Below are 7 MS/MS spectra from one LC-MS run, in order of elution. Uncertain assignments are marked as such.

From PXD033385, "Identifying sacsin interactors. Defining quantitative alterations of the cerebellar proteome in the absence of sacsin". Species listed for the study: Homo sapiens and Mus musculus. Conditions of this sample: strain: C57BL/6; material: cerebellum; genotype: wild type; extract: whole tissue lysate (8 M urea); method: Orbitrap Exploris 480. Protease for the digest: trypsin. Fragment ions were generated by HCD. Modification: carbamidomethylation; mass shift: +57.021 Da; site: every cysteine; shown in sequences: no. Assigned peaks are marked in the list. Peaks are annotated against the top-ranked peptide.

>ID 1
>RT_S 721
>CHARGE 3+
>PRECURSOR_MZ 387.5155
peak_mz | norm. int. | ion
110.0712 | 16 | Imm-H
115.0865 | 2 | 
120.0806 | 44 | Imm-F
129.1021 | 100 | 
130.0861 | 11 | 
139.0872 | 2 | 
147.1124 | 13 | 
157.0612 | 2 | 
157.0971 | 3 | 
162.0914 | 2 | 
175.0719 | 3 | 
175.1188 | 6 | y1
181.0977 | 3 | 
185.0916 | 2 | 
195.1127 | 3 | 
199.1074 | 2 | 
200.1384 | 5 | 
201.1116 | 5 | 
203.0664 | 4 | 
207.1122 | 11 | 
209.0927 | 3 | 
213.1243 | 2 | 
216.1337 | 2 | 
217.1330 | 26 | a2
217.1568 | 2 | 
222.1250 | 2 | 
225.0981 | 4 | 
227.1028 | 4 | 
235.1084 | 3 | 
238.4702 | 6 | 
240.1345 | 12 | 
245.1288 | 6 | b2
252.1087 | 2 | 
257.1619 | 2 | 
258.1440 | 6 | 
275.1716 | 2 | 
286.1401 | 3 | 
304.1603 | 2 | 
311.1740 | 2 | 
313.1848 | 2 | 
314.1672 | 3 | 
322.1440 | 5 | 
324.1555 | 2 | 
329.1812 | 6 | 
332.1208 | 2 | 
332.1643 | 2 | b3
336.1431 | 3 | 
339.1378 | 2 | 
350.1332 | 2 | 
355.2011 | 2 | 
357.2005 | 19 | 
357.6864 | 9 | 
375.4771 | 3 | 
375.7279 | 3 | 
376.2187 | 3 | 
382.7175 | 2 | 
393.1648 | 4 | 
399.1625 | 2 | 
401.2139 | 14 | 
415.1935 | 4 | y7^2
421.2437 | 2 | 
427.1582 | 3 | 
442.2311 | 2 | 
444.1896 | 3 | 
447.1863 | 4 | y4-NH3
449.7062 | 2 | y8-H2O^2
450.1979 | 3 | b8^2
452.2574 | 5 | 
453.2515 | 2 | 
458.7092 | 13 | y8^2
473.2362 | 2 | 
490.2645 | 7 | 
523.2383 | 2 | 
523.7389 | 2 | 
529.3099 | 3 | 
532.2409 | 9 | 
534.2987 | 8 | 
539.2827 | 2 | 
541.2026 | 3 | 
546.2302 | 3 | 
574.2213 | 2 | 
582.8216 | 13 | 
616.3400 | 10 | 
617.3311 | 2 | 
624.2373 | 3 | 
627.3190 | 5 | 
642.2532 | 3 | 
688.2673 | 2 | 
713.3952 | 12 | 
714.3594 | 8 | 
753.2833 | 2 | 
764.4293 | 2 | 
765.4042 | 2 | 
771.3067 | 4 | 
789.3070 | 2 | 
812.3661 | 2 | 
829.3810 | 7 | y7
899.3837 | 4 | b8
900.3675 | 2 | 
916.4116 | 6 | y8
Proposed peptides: {"FPSHEVDSSR": "probable"}
Formula: C49H73N15O18
Probably mixed in: AKEPSEKPPEKPSKPER, charge 5, m/z 387.61; its peaks: b2 200.1384, y2 304.1603, b3 329.1812, y3 401.2139, y4 529.3099, y5 616.3400, y6 713.3952

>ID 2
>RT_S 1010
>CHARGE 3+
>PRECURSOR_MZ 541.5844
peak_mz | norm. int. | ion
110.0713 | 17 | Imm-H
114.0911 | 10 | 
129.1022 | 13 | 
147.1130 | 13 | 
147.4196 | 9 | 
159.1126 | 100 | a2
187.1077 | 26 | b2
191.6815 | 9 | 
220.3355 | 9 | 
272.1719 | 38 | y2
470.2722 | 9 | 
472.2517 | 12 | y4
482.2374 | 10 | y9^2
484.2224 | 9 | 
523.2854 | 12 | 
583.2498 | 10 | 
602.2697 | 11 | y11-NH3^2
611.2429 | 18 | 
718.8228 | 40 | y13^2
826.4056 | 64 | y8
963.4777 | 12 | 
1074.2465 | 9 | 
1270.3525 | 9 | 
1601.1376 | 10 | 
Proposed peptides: {"SVTDQEHPAADAEPR": "probable"}
Formula: C66H103N21O27

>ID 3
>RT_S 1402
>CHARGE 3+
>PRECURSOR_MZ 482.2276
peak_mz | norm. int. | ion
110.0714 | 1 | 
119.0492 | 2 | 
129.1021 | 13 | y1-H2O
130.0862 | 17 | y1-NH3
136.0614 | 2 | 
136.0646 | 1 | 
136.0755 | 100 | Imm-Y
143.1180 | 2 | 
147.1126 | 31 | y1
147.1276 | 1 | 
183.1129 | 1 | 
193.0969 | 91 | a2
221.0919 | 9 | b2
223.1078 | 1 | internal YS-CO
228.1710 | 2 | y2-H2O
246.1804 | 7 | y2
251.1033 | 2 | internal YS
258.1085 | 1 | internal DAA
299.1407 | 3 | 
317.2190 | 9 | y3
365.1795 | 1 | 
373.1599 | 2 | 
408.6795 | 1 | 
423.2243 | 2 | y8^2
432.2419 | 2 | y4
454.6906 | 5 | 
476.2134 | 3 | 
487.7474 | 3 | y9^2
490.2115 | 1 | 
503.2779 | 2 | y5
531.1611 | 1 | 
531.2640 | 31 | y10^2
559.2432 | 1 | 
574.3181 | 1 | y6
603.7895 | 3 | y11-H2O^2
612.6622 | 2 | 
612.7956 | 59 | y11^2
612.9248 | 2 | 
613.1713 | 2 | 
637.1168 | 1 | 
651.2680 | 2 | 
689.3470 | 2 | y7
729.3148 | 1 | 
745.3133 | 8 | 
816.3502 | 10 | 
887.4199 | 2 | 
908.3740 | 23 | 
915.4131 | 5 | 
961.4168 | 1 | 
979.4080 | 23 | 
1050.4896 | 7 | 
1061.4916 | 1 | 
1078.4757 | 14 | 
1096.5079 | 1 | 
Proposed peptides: {"GYYSERDAADAVK": "confident"}
Formula: C62H93N17O23

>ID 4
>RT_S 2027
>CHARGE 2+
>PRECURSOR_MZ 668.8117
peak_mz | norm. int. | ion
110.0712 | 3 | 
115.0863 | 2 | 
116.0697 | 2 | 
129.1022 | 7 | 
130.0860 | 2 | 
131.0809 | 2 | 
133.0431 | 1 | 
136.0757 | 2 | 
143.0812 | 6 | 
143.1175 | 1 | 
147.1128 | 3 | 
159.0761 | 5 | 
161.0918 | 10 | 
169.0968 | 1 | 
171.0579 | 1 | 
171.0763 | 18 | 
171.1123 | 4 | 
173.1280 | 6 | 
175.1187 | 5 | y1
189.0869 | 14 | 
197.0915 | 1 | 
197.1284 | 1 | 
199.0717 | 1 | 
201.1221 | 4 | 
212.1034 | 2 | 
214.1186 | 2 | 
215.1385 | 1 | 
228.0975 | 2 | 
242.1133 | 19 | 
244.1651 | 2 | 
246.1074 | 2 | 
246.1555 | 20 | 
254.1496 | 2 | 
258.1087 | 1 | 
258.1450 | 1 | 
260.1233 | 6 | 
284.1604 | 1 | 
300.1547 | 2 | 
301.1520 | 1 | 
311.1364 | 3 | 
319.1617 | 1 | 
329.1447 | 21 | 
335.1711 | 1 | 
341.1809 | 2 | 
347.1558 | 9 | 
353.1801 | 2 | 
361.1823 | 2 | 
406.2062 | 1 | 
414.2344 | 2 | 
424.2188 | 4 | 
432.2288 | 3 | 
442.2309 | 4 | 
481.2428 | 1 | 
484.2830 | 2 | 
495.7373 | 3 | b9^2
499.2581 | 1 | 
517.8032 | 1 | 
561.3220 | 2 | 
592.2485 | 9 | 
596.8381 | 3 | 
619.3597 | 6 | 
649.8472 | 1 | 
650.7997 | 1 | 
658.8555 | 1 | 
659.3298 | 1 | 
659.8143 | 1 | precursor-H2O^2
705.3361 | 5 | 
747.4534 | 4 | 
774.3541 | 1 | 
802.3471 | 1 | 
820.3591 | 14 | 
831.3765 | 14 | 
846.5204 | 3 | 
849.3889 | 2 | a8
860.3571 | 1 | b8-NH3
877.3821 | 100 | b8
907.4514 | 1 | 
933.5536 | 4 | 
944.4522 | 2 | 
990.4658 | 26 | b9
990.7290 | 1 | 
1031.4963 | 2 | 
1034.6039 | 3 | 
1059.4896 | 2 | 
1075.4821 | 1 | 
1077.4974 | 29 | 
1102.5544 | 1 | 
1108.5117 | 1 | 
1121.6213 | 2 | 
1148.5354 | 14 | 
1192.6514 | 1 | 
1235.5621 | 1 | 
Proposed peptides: {"QMSDSAKELGDR": "possible"}

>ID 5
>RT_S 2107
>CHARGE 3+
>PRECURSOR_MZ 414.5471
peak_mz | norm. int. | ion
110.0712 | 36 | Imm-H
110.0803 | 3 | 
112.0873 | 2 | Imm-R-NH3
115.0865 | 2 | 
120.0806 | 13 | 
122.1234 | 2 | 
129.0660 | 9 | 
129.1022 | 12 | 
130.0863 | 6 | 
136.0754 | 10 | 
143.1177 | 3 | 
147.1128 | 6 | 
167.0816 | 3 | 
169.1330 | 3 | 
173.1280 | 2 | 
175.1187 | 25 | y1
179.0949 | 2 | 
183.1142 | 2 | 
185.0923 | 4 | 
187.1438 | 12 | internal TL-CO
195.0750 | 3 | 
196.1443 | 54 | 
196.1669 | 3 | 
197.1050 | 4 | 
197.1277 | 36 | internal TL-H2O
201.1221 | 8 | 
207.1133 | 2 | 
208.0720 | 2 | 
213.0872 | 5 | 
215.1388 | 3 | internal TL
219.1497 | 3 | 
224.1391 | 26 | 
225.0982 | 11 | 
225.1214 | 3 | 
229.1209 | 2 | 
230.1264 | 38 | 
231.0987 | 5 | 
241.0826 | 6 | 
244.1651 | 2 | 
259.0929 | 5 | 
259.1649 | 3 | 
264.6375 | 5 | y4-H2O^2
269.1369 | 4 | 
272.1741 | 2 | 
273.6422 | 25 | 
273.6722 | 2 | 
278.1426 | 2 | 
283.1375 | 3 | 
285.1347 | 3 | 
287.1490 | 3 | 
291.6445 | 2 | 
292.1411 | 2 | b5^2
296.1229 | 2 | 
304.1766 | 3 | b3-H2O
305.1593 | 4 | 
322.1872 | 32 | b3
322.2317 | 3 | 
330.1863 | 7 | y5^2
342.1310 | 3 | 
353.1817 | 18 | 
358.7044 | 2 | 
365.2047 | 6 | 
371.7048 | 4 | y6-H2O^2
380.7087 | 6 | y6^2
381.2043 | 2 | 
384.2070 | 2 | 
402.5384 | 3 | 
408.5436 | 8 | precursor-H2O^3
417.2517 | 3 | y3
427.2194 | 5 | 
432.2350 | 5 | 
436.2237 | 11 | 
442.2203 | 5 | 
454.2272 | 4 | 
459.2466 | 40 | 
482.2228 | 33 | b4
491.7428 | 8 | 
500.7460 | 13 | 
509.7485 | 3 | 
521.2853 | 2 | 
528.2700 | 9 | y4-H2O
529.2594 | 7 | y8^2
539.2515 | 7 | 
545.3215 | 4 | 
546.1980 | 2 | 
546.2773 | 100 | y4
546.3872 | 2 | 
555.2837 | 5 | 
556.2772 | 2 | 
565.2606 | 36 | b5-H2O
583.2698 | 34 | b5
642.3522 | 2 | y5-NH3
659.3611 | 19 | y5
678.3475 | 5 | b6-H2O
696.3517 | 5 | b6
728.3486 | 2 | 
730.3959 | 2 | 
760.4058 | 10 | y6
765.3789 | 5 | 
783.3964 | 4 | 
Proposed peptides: {"LAHCTLELER": "likely", "LAHCTELLER": "unlikely"}

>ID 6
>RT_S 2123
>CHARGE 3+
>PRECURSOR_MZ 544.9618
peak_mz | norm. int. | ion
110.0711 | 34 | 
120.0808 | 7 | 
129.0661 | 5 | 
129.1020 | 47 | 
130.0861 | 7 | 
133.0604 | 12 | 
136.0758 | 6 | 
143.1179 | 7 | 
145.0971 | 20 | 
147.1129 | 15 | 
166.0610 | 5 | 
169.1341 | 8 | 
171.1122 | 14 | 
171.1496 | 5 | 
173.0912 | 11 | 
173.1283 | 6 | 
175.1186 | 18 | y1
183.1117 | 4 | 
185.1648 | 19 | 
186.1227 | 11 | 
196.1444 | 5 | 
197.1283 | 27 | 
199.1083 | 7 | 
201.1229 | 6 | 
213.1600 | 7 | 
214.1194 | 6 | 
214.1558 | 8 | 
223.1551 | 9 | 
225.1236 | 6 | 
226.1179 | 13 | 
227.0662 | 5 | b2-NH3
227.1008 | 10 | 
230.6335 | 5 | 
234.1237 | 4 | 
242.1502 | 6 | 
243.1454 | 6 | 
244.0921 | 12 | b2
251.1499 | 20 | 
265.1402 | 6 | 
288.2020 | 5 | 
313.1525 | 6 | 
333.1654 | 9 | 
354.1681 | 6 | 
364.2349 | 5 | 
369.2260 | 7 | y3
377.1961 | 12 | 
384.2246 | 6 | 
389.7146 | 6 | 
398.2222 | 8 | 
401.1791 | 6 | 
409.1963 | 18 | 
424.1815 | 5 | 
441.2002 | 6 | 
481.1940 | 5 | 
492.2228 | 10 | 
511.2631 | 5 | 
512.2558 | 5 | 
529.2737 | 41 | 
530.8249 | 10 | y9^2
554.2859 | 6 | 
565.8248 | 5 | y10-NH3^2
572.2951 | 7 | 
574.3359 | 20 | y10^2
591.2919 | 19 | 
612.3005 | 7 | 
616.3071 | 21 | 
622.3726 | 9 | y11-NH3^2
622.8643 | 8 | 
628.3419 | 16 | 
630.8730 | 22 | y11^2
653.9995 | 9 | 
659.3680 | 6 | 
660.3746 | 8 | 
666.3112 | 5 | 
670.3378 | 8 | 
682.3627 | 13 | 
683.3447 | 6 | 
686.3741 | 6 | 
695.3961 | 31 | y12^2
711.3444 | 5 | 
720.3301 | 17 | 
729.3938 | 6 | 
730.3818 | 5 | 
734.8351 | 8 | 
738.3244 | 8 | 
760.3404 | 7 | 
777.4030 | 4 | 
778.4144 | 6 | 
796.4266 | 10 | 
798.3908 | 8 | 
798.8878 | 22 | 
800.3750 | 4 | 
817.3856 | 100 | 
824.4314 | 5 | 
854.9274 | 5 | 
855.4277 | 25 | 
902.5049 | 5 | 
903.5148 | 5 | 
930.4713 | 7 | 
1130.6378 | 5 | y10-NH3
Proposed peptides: {"DQELSPREPVLPPR": "probable"}
Formula: C71H117N21O23
Probably mixed in: QLESNKIPEVDMAR, charge 3, m/z 543.95; its peaks: b2 242.1502, y3 377.1961, y4 492.2228, y5 591.2919, y6 720.3301, y7 817.3856, y8 930.4713

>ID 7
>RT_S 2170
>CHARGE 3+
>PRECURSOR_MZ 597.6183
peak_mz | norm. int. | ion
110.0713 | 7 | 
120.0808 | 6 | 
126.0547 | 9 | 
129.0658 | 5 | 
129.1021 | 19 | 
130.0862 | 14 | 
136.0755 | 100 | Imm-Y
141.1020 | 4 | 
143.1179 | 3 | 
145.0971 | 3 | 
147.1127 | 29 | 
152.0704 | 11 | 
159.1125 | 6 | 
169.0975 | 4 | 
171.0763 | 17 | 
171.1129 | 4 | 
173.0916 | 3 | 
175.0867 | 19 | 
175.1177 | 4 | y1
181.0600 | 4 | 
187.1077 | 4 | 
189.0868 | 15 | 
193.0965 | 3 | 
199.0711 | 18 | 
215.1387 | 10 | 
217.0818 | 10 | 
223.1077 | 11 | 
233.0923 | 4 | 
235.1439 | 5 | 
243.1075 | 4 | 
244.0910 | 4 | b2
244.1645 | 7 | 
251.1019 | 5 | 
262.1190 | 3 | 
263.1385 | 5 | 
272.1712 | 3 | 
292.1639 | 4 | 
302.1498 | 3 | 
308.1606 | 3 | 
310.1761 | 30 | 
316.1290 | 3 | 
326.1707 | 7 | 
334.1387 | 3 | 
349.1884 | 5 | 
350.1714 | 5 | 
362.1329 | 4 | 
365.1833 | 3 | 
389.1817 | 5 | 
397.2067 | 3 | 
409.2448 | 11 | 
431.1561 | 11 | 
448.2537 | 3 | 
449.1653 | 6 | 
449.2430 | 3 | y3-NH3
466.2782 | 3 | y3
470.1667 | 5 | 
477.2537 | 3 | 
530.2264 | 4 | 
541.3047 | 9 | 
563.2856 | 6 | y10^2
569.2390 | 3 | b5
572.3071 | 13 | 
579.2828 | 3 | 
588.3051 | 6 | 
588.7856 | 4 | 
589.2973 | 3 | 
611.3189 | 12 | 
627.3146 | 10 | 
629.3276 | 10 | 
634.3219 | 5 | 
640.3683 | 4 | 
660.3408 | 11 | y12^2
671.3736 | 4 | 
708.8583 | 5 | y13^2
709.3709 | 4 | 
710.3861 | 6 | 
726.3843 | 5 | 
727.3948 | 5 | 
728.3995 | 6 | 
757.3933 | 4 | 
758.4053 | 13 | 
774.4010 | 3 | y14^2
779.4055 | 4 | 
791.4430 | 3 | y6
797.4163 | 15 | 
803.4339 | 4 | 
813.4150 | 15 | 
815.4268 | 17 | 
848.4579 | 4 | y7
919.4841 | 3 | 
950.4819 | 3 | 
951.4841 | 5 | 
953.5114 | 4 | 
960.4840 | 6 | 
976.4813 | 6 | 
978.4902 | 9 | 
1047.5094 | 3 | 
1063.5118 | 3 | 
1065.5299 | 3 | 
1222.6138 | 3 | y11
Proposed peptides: {"QDMPPPGGYGPIDYKR": "probable"}
Formula: C80H119N21O24S